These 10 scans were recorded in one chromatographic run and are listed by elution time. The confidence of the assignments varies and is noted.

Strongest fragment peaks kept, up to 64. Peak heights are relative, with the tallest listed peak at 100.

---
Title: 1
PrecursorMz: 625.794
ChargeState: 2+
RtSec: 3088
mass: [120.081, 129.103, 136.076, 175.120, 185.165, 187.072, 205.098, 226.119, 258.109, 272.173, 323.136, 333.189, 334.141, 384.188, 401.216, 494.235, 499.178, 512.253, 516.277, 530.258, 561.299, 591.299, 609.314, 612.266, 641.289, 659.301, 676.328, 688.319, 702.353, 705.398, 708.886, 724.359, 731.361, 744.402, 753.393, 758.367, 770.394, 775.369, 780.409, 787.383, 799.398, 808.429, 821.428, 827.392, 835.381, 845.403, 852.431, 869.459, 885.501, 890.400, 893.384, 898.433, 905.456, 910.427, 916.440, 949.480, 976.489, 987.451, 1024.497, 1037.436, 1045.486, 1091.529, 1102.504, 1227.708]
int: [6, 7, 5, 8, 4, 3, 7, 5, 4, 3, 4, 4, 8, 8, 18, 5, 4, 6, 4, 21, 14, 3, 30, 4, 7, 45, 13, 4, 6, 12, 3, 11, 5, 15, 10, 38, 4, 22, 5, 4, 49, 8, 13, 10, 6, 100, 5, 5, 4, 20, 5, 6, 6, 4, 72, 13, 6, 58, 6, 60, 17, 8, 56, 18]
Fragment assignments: {"y1": 175.120, "y3": 401.216, "y4": 530.258, "y5": 659.301, "y6": 758.367, "y7": 845.403, "y8": 916.440, "y9": 1045.486, "y10": 1102.504, "b2": 205.098, "b3": 334.141, "y3-NH3": 384.188, "y4-H2O": 512.253, "y5-H2O": 641.289, "y7-H2O": 827.392, "y8-H2O": 898.433, "int GE": 187.072, "int GEA": 258.109, "immonium F": 120.081}
Peptide call: FGEASVEEPER isolated at M+1 (0.99)
Calculated monoisotopic mass: 1248.5622 Da; Bonds covered: 9 of 10; Protein: Putative transmembrane protein (BN1205_046020, B9QFN2); Location: 146-156; Order taken from the database: P9-E10

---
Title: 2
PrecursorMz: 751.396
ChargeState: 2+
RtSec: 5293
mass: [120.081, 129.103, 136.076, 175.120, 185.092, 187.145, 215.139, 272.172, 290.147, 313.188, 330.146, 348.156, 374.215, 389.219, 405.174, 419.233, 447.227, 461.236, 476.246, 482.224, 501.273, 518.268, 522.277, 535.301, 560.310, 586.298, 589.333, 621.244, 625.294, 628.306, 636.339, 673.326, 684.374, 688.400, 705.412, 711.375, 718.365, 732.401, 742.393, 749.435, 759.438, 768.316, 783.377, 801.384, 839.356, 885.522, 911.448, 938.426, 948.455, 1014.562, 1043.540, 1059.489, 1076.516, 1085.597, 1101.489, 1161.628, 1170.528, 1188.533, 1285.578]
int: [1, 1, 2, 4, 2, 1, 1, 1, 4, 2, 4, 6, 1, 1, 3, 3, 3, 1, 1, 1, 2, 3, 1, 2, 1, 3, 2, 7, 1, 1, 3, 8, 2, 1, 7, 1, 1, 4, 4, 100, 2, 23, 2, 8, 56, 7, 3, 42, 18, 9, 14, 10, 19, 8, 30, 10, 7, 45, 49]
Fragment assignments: {"y1": 175.120, "y3": 374.215, "y5": 586.298, "y6": 673.326, "y7": 801.384, "y8": 948.455, "y9": 1076.516, "b3": 313.188, "y7-H2O": 783.377, "y9-NH3": 1059.489, "b6-NH3": 684.374, "prec-H2O^2": 742.393, "immonium F": 120.081}
Peptide call: QALIQFQSPDQAR (0.90)
Calculated monoisotopic mass: 1500.7685 Da; Bonds covered: 8 of 12; Protein: Polypyrimidine track-binding protein, putative (BN1205_084070, B9PTG9); Location: 56-68; Termini: one end was not made by the enzyme; Order taken from the database: Q1-L3, P9-D10, Q11-A12

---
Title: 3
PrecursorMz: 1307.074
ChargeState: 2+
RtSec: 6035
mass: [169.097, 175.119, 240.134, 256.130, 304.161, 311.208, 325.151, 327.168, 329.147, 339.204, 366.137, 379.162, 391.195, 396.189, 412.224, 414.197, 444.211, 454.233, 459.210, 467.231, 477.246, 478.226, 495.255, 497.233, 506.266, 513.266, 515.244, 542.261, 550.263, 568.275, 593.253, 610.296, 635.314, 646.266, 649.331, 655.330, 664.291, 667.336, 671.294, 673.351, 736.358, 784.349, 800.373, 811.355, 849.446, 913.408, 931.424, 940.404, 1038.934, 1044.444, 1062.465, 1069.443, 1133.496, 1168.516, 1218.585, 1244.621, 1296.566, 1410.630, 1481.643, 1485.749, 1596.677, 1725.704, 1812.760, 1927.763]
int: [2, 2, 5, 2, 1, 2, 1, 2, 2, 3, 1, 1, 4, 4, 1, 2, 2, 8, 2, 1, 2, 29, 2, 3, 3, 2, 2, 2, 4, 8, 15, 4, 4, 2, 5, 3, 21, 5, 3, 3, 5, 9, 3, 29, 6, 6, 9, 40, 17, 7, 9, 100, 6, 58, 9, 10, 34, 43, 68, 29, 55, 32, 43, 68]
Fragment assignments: {"y1": 175.119, "y2": 304.161, "y3": 391.195, "y4": 478.226, "y5": 593.253, "y6": 664.291, "y7": 811.355, "y8": 940.404, "y9": 1069.443, "y10": 1168.516, "y11": 1296.566, "y12": 1410.630, "y13": 1481.643, "y14": 1596.677, "y15": 1725.704, "y16": 1812.760, "y17": 1927.763, "y21^2": 1133.496, "b5": 444.211, "b6": 515.244, "b9": 800.373, "b4-H2O": 329.147, "b6-H2O": 497.233, "b7-H2O": 568.275, "b8-H2O": 667.336, "int PA": 169.097, "int PAA": 240.134, "int SPA": 256.130, "int SPAA": 327.168, "int PAAV": 339.204, "int PAAVD": 454.233}
Peptide call: ATSSPAAVDSEDANQVEEFADSSER isolated at M+1 (0.99)
Calculated monoisotopic mass: 2611.1158 Da; Bonds covered: 20 of 24; Protein: peptidylprolyl isomerase (BN1205_069130, B9Q8G1); Location: 174-198; Order taken from the database: A1-S4, A7-V8

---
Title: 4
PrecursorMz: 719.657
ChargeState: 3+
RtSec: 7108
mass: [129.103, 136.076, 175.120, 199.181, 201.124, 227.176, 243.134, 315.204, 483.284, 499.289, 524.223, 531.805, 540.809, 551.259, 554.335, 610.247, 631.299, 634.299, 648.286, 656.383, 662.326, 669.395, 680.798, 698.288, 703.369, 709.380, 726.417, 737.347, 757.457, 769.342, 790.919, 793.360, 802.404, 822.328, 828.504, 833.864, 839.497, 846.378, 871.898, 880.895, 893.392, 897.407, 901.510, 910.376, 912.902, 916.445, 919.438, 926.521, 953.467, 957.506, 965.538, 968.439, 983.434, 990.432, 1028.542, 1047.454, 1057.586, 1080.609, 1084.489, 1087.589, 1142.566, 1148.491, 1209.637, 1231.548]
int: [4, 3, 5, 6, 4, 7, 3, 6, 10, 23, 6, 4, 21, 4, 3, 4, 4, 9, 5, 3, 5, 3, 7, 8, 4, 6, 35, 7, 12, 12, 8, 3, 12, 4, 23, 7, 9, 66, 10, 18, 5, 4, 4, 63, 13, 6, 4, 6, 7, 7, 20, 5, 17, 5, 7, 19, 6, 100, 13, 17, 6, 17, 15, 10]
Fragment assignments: {"y1": 175.120, "y5": 551.259, "y6": 698.288, "y8": 910.376, "y9": 1047.454, "y9^2": 524.223, "y10": 1148.491, "y11^2": 648.286, "y13^2": 769.342, "y14^2": 833.864, "y16^2": 912.902, "b2": 201.124, "y6-CH4SO": 634.299, "y8-CH4SO": 846.378, "y9-CH4SO": 983.434, "y10-CH4SO": 1084.489, "y11-CH4SO": 1231.548, "y13-CH4SO^2": 737.347, "y16-CH4SO^2": 880.895}
Peptide call: LSMGTELEFTHPDM(+15.99)SSAMR isolated at M+1 (0.95) or LSMGTELEFTHPDMSSAM(+15.99)R isolated at M+1 (0.05)
Too few site-determining ions to place the modification firmly.
Calculated monoisotopic mass: 2154.9384 Da; Bonds covered: 11 of 18; Protein: Eukaryotic porin domain-containing protein (BN1205_071460, B6KRZ3); Location: 382-400; Order taken from the database: L1-S2, G4-T5, L7-E8, P12-D13, S15-M18

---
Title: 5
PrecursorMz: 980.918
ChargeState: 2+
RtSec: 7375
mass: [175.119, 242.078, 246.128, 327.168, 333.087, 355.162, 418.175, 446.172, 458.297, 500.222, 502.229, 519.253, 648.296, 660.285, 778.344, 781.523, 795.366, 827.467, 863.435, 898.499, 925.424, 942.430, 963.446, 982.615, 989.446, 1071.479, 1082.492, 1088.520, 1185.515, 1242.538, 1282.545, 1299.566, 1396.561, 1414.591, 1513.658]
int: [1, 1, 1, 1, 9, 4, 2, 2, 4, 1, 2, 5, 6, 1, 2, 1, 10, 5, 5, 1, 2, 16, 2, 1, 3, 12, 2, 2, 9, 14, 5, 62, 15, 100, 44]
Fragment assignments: {"y1": 175.119, "y4": 519.253, "y5": 648.296, "y6": 795.366, "y7": 942.430, "y8": 1071.479, "y9": 1185.515, "y10": 1242.538, "y11": 1299.566, "y12": 1414.591, "y13": 1513.658, "b3": 333.087, "b4": 446.172, "y4-NH3": 502.229, "y6-NH3": 778.344, "y11-NH3": 1282.545, "a4": 418.175}
Peptide call: GDC(+57.02)LVDGGNEFFENTER isolated at M+2 (0.99)
Calculated monoisotopic mass: 1957.8112 Da; Bonds covered: 12 of 16; Protein: 6-phosphogluconate dehydrogenase, decarboxylating (BN1205_069740, B9Q3G7); Location: 96-112; Order taken from the database: G1-C3, N14-E16

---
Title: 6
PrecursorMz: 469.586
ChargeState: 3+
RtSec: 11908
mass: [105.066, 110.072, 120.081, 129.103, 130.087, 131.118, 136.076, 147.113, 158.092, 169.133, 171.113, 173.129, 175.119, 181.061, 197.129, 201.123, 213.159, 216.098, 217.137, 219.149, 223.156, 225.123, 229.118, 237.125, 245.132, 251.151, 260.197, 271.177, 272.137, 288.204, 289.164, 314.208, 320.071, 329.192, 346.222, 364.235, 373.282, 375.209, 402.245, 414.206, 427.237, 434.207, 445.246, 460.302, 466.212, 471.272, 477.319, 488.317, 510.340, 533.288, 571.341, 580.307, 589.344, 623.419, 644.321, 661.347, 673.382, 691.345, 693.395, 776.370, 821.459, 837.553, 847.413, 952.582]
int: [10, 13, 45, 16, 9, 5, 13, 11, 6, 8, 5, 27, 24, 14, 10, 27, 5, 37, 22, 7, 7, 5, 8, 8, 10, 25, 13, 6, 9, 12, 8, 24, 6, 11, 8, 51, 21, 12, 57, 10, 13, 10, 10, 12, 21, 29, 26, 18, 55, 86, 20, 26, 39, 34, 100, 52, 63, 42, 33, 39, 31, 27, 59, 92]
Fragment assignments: {"y1": 175.119, "y2": 289.164, "y3": 402.245, "y4": 533.288, "y5": 661.347, "y6": 776.370, "y7": 847.413, "b2": 201.123, "b3": 314.208, "b4": 445.246, "y1-NH3": 158.092, "y2-NH3": 272.137, "y5-NH3": 644.321, "b4-H2O": 427.237, "a2": 173.129}
Peptide call: TVLMLADQMLNR isolated at M+2 (0.99)
Calculated monoisotopic mass: 1403.7265 Da; Bonds covered: 10 of 11; Protein: Casein kinase I (Q6QNM1); Location: 104-115; Order taken from the database: T1-V2

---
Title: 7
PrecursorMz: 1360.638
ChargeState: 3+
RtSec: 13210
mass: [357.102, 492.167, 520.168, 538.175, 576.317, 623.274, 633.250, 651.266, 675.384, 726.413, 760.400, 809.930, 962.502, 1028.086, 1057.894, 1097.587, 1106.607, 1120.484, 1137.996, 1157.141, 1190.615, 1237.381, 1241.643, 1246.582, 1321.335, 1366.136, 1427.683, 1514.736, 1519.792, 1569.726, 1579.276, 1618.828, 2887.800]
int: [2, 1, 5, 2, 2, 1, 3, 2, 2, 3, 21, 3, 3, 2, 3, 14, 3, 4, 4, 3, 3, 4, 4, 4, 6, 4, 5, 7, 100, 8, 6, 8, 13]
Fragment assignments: {"y7": 726.413, "y13": 1519.792, "y13^2": 760.400, "y14": 1618.828, "y14^2": 809.930, "y19^2": 1097.587, "y21^2": 1190.615, "y25^2": 1427.683, "b5": 538.175, "b6": 651.266, "y11-H2O": 1241.643, "y28-NH3^2": 1569.726, "b4-H2O": 357.102, "b5-H2O": 520.168, "b6-H2O": 633.250, "int PLEVH": 576.317, "int PLEVHV": 675.384}
Peptide call: DDGSYIC(+57.02)LEATDQ(+0.98)ETGEPLEVHVPYFTERPPSNAIK isolated at M+1 (0.40) or DDGSYIC(+57.02)LEATDQETGEPLEVHVPYFTERPPSNAIK isolated at M+2 (0.20) or something unlisted (0.40)
A deamidated peptide is hard to tell from a heavier isotope of the unmodified one.

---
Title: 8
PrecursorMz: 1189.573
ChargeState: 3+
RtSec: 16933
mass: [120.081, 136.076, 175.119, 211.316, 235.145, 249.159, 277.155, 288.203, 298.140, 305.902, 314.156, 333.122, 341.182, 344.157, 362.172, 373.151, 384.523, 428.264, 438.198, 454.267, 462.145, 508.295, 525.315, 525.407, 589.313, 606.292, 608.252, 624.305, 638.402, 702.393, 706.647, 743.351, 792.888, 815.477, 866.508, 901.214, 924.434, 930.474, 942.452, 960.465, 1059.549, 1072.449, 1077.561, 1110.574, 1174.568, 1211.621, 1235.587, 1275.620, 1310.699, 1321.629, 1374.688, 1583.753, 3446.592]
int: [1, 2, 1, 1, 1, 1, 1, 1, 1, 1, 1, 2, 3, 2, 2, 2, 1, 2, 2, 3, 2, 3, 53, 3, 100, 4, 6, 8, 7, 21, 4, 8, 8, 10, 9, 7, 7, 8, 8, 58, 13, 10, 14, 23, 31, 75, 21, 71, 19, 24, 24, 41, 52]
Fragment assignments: {"y1": 175.119, "y2": 288.203, "y5": 589.313, "y6": 702.393, "y7": 815.477, "y9": 1059.549, "y10": 1174.568, "y11": 1275.620, "y12": 1374.688, "b2": 277.155, "b8": 960.465, "b11": 1321.629, "b13": 1583.753, "y5-CH4SO": 525.315, "y6-CH4SO": 638.402, "y8-CH4SO": 866.508, "y10-CH4SO": 1110.574, "y11-CH4SO": 1211.621, "y12-CH4SO": 1310.699, "b8-H2O": 942.452, "a2": 249.159, "int SNM": 333.122, "int PDK": 341.182, "int PTY-H2O": 344.157, "int PTY": 362.172, "int PDKI": 454.267, "int PTYYV": 624.305, "immonium F": 120.081, "immonium Y": 136.076}
Peptide call: YLDDPDKIPTYYVFQSNMVTDEDLLPGM(+15.99)LR isolated at M+2 (0.65) or YLDDPDKIPTYYVFQSNMVTDEDLLP(+15.99)GMLR isolated at M+2 (0.20) or YLDDPDKIPTYYVFQSN(+0.98)MVTDEDLLPGM(+15.99)LR isolated at M+1 (0.05)
Protein: Cytochrome c oxidase polypeptide II (BN1205_094550, A0A0F7V9B5); Location: 67-96

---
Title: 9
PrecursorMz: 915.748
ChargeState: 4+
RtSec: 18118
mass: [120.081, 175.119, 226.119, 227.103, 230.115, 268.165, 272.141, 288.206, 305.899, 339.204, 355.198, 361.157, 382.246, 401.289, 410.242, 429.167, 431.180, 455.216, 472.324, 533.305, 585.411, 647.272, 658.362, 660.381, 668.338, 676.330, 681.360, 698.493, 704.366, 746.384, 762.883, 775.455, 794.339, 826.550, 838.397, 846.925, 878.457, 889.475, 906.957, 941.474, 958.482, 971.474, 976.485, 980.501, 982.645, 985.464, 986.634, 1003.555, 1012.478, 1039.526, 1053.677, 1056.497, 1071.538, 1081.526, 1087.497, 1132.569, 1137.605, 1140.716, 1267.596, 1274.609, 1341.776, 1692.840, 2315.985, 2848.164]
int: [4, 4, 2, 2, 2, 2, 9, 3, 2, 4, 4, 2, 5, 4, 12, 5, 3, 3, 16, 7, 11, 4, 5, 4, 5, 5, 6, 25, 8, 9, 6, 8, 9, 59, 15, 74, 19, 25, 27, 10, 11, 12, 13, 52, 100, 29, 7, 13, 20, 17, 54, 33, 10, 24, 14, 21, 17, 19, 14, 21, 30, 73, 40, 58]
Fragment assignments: {"y1": 175.119, "y2": 288.206, "y3": 401.289, "y4": 472.324, "y5": 585.411, "y6": 698.493, "y7": 826.550, "y9": 982.645, "y10": 1053.677, "y11": 1140.716, "y13": 1341.776, "b4": 339.204, "b5": 410.242, "b9": 838.397, "b10": 985.464, "b11": 1056.497, "b20^2": 980.501, "a5": 382.246, "int PQ": 226.119, "int QT": 230.115, "int PLG": 268.165, "int PSEDFA": 647.272, "immonium F": 120.081}
Peptide call: APLGAPSEDFAPQTRPPVAGISSASNSAGVQLLALLR isolated at M+1 (0.90)
Calculated monoisotopic mass: 3657.9479 Da; Bonds covered: 17 of 36; Protein: Uncharacterized protein (TGRH88_021980, A0A7J6KGH5); Location: 52-88; Order taken from the database: A1-G4, P6-D9, P12-G20, I21-A24, S25-N26, G29-V30

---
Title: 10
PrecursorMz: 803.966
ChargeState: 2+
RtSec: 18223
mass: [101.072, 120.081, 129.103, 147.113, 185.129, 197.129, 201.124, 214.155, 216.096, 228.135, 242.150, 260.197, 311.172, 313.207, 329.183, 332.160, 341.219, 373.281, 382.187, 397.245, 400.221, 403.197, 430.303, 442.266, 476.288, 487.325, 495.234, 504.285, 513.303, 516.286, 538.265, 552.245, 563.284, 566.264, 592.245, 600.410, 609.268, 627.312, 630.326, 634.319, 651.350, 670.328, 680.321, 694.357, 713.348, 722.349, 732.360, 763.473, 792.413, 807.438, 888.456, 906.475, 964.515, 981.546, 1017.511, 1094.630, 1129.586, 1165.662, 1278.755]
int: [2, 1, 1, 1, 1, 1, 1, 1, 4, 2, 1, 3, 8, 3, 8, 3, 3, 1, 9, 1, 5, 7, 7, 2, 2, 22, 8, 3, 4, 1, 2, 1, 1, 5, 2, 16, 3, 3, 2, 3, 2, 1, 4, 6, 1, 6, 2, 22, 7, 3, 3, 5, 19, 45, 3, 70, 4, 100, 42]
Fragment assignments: {"y1": 147.113, "y2": 260.197, "y3": 373.281, "y4": 430.303, "y5": 487.325, "y6": 600.410, "y7": 763.473, "y8": 981.546, "y9": 1094.630, "y10": 1165.662, "y11": 1278.755, "b2": 201.124, "b3": 329.183, "b4": 442.266, "b5": 513.303, "y1-H2O": 129.103, "y8-NH3": 964.515, "b3-H2O": 311.172, "int LA": 185.129, "int QL-CO": 214.155, "int IGG": 228.135, "int QL": 242.150, "int LW(+31.99)": 332.160, "int IGGL": 341.219, "int SQLA": 400.221, "int ALW(+31.99)": 403.197, "int LALW(+31.99)": 516.286, "int W(+31.99)YIG": 552.245, "int ALW(+31.99)Y": 566.264, "immonium Q": 101.072}
Peptide call: LSQLALW(+31.99)YIGGLLK (0.90)
Calculated monoisotopic mass: 1605.9130 Da; Bonds covered: 12 of 13; Protein: Lengsin (BN1205_020740, B6KDM7); Location: 402-415; Order taken from the database: L1-S2

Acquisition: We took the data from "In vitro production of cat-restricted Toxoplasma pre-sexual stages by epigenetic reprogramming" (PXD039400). Species in the dataset: Homo sapiens and Toxoplasma gondii RH. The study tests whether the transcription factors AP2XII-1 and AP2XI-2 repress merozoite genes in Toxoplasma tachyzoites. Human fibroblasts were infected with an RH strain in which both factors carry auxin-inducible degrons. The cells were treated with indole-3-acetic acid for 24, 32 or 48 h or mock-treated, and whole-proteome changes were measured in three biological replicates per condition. Conditions of this sample: strain: RH AP2XII-1 mAID / AP2XI-2 mAID; material: infected human foreskin fibroblast cells; genotype: AP2XII-1 and AP2XI-2 conditional double knockdown (auxin-inducible degron); treatment: indole-3-acetic acid (AP2 depletion); time: 48 h; medium: DMEM with 10% fetal bovine serum. Cleaved with trypsin. Mass spectrometer: Q Exactive HF.